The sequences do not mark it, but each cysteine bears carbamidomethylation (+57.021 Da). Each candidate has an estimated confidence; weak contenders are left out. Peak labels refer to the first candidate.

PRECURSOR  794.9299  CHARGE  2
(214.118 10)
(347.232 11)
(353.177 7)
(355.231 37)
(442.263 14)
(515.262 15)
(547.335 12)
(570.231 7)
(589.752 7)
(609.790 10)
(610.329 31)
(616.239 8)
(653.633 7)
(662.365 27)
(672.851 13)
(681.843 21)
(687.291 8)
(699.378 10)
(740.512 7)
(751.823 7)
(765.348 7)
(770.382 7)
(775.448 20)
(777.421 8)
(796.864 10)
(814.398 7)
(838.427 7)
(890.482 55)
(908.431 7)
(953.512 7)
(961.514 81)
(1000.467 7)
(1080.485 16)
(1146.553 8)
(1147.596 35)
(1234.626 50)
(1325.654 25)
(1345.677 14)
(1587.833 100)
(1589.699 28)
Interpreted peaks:
mz,ion
347.232,y3
355.231,b3
442.263,b4
515.262,int(LQSW)
547.335,y5
610.329,b5-H2O
662.365,y6
672.851,y12-H2O(2+)
681.843,y12(2+)
699.378,b6
775.448,y7
814.398,b7
890.482,y8
961.514,y9
1147.596,y10
1234.626,y11
1325.654,b12-H2O
1345.677,y12-NH3
Proposed sequence: ILQSWADLDSLTVK
Certainty: very strong
Mods: none | Elemental formula: C72H117N17O23 | Share of listed intensity explained: 62% | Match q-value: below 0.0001 | Protein match: Adenylyltransferase and sulfurtransferase MOCS3 (MOCS3, A1A4L8) | Location: 422-435 | Protein's organism: Bos taurus | Precursor neutral mass: 1587.845 Da

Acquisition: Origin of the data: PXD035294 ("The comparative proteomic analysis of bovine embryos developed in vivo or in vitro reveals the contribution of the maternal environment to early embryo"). Organism: Bos taurus. Protease for the digest: trypsin. Tandem mass spectra were obtained on timsTOF.